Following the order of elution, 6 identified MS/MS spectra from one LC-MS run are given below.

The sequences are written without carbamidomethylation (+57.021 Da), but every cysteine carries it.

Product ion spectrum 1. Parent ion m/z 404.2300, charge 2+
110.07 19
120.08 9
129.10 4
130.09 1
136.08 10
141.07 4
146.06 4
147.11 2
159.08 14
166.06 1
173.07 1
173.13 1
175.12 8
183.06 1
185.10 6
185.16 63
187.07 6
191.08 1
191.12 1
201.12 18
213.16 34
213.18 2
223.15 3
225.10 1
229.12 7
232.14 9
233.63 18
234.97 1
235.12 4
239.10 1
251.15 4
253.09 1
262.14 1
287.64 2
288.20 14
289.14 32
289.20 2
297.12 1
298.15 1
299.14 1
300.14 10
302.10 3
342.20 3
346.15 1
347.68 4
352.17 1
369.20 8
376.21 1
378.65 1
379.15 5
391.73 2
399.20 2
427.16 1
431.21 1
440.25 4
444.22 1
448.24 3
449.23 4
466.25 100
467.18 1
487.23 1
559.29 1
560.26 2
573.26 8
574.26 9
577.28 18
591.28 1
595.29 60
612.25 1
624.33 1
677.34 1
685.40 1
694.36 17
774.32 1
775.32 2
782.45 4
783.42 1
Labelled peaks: 175.12 [y1 +R], 232.14 [y2 +G], 369.20 [y3 +H], 466.25 [y4 +P], 233.63 [y4^2], 595.29 [y5 +E], 298.15 [y5^2], 694.36 [y6 +V], 347.68 [y6^2], 213.16 [b2 +LV], 342.20 [b3 +E], 352.17 [y3-NH3], 448.24 [y4-H2O], 449.23 [y4-NH3], 577.28 [y5-H2O], 289.14 [y5-H2O^2], 677.34 [y6-NH3], 185.16 [a2], 201.12 [internal VE-CO], 229.12 [internal VE], 235.12 [internal PH], 110.07 [H immonium]
Top candidate: LVEPHGR (high)
Matched intensity: 72%

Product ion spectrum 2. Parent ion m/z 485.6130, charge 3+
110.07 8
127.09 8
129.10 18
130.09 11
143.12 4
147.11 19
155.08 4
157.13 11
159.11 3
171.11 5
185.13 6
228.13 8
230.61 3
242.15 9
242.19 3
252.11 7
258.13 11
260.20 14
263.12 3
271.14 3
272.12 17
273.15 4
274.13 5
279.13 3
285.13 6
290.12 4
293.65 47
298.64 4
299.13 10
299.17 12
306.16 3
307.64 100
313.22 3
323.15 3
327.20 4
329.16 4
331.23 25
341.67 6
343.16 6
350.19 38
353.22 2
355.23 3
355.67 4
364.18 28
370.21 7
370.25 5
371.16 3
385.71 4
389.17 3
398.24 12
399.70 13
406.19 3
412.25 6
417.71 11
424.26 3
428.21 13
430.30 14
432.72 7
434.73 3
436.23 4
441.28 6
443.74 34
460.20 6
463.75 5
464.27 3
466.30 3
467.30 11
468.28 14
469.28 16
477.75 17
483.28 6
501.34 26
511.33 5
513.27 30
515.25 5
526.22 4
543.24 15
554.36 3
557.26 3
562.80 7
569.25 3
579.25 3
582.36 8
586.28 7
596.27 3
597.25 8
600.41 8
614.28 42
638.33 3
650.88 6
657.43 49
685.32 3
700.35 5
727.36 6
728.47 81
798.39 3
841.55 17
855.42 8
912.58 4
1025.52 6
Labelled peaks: 147.11 [y1 +K], 260.20 [y2 +L], 331.23 [y3 +A], 430.30 [y4 +V], 501.34 [y5 +A], 600.41 [y6 +V], 657.43 [y7 +G], 728.47 [y8 +A], 841.55 [y9 +I], 912.58 [y10 +A], 650.88 [y13^2 +HNH], 155.08 [b2 +GP], 543.24 [b5 +HNH], 272.12 [b5^2], 614.28 [b6 +A], 307.64 [b6^2], 727.36 [b7 +I], 364.18 [b7^2], 798.39 [b8 +A], 399.70 [b8^2], 855.42 [b9 +G], 428.21 [b9^2], 477.75 [b10^2 +V], 1025.52 [b11 +A], 513.27 [b11^2], 562.80 [b12^2 +V], 129.10 [y1-H2O], 130.09 [y1-NH3], 242.19 [y2-H2O], 313.22 [y3-H2O], 274.13 [b3-H2O], 526.22 [b5-NH3], 263.12 [b5-H2O^2], 596.27 [b6-H2O], 597.25 [b6-NH3], 298.64 [b6-H2O^2], 299.13 [b6-NH3^2], 355.67 [b7-NH3^2], 127.09 [a2], 515.25 [a5], 586.28 [a6], 143.12 [internal VA-CO], 157.13 [internal AI-CO], 171.11 [internal VA], 185.13 [internal AI], 228.13 [internal AGV], 242.15 [internal IAG], 252.11 [internal HN], 299.17 [internal AGVA], 323.15 [internal NHA], 327.20 [internal GVAV], 355.23 [internal AVAL], 389.17 [internal HNH], 436.23 [internal NHAI], 460.20 [internal HNHA], 557.26 [internal PHNHA], 110.07 [H immonium]
Top candidate: GPHNHAIAGVAVALK (very high)
Matched intensity: 69%

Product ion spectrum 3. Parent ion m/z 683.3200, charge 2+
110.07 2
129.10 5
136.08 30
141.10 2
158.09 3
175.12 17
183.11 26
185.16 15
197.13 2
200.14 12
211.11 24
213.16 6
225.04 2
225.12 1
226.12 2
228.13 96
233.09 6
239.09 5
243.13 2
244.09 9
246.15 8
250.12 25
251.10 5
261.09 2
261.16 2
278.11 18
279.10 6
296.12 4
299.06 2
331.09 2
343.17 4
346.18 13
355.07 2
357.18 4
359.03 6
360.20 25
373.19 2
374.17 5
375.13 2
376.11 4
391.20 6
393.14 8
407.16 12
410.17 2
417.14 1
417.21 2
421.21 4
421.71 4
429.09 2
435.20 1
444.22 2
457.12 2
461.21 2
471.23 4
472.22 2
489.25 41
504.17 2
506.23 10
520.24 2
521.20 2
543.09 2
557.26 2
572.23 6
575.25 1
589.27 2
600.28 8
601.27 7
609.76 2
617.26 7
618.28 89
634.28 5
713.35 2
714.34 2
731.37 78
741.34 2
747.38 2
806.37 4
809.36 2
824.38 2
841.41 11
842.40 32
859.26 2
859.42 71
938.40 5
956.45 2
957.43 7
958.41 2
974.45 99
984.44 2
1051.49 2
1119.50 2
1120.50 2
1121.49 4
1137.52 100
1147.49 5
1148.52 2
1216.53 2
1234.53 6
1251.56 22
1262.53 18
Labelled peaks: 175.12 [y1 +R], 246.15 [y2 +A], 360.20 [y3 +N], 618.28 [y5 +EE], 731.37 [y6 +L], 859.42 [y7 +Q], 974.45 [y8 +D], 1137.52 [y9 +Y], 1251.56 [y10 +N], 228.13 [b2 +IN], 391.20 [b3 +Y], 506.23 [b4 +D], 634.28 [b5 +Q], 1119.50 [b9], 158.09 [y1-NH3], 343.17 [y3-NH3], 471.23 [y4-H2O], 713.35 [y6-H2O], 714.34 [y6-NH3], 841.41 [y7-H2O], 842.40 [y7-NH3], 421.21 [y7-H2O^2], 956.45 [y8-H2O], 957.43 [y8-NH3], 1120.50 [y9-NH3], 1234.53 [y10-NH3], 211.11 [b2-NH3], 373.19 [b3-H2O], 374.17 [b3-NH3], 617.26 [b5-NH3], 200.14 [a2], 225.12 [internal LE-H2O], 243.13 [internal LE], 244.09 [internal DQ], 250.12 [internal NY-CO], 251.10 [internal YD-CO], 278.11 [internal NY], 279.10 [internal YD], 357.18 [internal DQL], 393.14 [internal NYD], 407.16 [internal YDQ], 520.24 [internal YDQL], 521.20 [internal NYDQ], 136.08 [Y immonium], 421.71 [y7-H2O^2 isotope]
Top candidate: INYDQLEENAR via the M+1 peak (high)
Matched intensity: 78%

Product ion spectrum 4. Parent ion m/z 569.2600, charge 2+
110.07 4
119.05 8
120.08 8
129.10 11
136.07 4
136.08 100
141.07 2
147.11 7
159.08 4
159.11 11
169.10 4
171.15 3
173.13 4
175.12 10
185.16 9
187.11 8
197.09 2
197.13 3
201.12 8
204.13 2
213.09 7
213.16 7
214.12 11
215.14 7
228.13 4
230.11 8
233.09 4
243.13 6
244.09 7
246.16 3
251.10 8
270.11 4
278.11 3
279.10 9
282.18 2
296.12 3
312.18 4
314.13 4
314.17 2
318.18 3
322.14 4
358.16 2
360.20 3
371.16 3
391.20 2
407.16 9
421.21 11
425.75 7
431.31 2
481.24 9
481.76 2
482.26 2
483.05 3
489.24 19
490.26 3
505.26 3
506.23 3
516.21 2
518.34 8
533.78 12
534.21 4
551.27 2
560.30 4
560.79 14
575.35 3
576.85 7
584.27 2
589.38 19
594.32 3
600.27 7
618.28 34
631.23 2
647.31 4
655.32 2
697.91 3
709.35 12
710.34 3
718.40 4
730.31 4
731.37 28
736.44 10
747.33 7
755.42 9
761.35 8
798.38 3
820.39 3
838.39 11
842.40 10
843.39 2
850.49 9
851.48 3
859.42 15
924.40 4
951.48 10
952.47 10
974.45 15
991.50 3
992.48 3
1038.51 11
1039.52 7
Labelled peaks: 175.12 [y1 +R], 246.16 [y2 +A], 360.20 [y3 +N], 489.24 [y4 +E], 618.28 [y5 +E], 731.37 [y6 +L], 859.42 [y7 +Q], 974.45 [y8 +D], 279.10 [b2 +YD], 407.16 [b3 +Q], 600.27 [y5-H2O], 842.40 [y7-NH3], 421.21 [y7-H2O^2], 251.10 [a2], 136.08 [Y immonium]
Top candidate: YDQLEENAR (very high)
Matched intensity: 38%

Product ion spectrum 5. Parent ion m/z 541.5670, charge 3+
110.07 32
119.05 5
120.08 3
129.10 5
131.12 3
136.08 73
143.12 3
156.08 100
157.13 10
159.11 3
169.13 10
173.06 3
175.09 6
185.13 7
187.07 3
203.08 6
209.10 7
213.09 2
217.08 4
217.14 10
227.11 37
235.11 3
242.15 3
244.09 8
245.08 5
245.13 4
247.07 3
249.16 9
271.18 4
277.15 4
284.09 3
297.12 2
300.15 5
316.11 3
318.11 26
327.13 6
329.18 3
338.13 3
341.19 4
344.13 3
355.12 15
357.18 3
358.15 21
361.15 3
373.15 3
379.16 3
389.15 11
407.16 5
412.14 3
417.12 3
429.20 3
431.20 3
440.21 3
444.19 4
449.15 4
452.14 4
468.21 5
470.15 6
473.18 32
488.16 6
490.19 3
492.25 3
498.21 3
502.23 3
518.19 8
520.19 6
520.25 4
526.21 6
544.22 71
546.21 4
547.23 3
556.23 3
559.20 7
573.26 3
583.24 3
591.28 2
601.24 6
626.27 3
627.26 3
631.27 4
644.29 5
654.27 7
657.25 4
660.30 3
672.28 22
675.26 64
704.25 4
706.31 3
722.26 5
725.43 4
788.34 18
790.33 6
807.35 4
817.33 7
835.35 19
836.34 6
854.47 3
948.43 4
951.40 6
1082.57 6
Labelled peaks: 156.08 [y1 +H], 227.11 [y2 +A], 358.15 [y3 +M], 473.18 [y4 +D], 675.26 [y6 +MA], 338.13 [y6^2], 788.34 [y7 +L], 951.40 [y8 +Y], 185.13 [b2 +IA], 300.15 [b3 +D], 429.20 [b4 +E], 544.22 [b5 +N[+0.9840]], 601.24 [b6 +G], 672.28 [b7 +A], 835.35 [b8 +Y], 948.43 [b9 +L], 209.10 [y2-H2O], 657.25 [y6-H2O], 583.24 [b6-H2O], 654.27 [b7-H2O], 817.33 [b8-H2O], 157.13 [a2], 644.29 [a7], 807.35 [a8], 173.06 [internal N[+0.9840]G], 175.09 [internal MA-CO], 187.07 [internal AD], 203.08 [internal MA], 217.08 [internal DE-CO], 217.14 [internal LM-CO], 235.11 [internal AY], 244.09 [internal N[+0.9840]GA], 245.08 [internal DE], 245.13 [internal LM], 247.07 [internal DM], 249.16 [internal YL-CO], 277.15 [internal YL], 316.11 [internal ADE], 318.11 [internal MAD], 389.15 [internal ADMA], 407.16 [internal N[+0.9840]GAY], 417.12 [internal DEN[+0.9840]G], 431.20 [internal LMAD], 449.15 [internal MADM], 110.07 [H immonium], 136.08 [Y immonium]
Top candidate: IADEN[+0.9840]GAYLMADMAH (very high)
Matched intensity: 75%

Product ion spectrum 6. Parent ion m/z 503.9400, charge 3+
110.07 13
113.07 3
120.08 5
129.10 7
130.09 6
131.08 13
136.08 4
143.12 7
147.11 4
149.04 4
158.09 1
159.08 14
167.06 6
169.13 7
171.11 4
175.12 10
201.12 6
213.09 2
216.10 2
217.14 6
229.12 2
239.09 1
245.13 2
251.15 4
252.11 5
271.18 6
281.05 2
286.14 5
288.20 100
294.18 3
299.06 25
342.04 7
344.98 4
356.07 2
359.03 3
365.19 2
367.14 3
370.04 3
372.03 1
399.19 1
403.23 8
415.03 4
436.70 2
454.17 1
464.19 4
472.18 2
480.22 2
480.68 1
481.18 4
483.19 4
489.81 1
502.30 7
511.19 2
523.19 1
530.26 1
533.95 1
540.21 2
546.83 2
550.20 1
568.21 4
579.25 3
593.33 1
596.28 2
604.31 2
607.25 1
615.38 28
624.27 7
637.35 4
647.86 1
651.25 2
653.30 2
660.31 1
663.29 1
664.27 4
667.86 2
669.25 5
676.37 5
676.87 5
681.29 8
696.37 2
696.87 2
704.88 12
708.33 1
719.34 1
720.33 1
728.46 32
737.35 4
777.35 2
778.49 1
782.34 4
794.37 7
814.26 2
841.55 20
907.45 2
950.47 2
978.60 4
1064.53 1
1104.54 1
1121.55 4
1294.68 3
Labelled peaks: 175.12 [y1 +R], 288.20 [y2 +L], 403.23 [y3 +D], 502.30 [y4 +V], 615.38 [y5 +L], 728.46 [y6 +I], 841.55 [y7 +L], 489.81 [y8^2 +H], 546.83 [y9^2 +N], 647.86 [y11^2 +SD], 676.37 [y12^2 +G], 704.88 [y13^2 +G], 159.08 [b2 +TG], 216.10 [b3 +G], 669.25 [b7], 782.34 [b8 +L], 158.09 [y1-NH3], 271.18 [y2-NH3], 667.86 [y12-NH3^2], 696.37 [y13-NH3^2], 651.25 [b7-H2O], 131.08 [a2], 201.12 [internal DL-CO], 229.12 [internal DL], 251.15 [internal HL], 252.11 [internal NH], 365.19 [internal NHL], 367.14 [internal DNH], 454.17 [internal SDNH], 480.22 [internal DNHL], 110.07 [H immonium], 676.87 [y12^2 isotope], 696.87 [y13-NH3^2 isotope]
Top candidate: TGGSDNHLILVDLR (very high)
Matched intensity: 58%

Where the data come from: Organism of origin: Homo sapiens. MS/MS fragmentation: HCD.